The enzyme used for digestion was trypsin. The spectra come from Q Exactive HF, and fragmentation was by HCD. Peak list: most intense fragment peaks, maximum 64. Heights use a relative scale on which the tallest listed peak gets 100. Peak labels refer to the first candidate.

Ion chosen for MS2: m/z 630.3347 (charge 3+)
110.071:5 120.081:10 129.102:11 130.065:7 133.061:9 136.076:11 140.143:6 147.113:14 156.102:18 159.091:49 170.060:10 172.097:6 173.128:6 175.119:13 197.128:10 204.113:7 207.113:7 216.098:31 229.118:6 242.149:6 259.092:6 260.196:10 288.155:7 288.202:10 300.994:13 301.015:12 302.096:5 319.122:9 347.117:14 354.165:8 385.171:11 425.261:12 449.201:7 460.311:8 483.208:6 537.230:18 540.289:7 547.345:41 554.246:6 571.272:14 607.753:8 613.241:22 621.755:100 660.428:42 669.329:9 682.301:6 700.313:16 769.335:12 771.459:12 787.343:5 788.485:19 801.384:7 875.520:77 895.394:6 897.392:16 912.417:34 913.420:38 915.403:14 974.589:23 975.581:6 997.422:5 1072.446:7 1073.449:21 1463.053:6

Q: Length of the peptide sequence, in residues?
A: 16 residues.

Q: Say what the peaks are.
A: 147.113 -> y1 +K; 260.196 -> y2 +L; 460.311 -> y3 +K[+72.0211]; 547.345 -> y4 +S; 660.428 -> y5 +L; 788.485 -> y6 +Q; 875.520 -> y7 +S; 974.589 -> y8 +V; 242.149 -> b2 +QL; 571.272 -> b5 +EEA; 700.313 -> b6 +E; 787.343 -> b7 +S; 915.403 -> b8 +Q; 129.102 -> y1-H2O; 771.459 -> y6-NH3; 354.165 -> b3-NH3; 483.208 -> b4-NH3; 554.246 -> b5-NH3; 682.301 -> b6-H2O; 769.335 -> b7-H2O; 897.392 -> b8-H2O

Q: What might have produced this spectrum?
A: QLEEAESQVSQLSK[+72.0211]LK (90%)

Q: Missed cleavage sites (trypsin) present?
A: Missed cleavages: none.

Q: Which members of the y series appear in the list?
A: y1, y2, y3, y4, y5, y6, y7 and y8.

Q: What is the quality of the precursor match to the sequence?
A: theoretical_mz=630.3336; error=+1.8 ppm.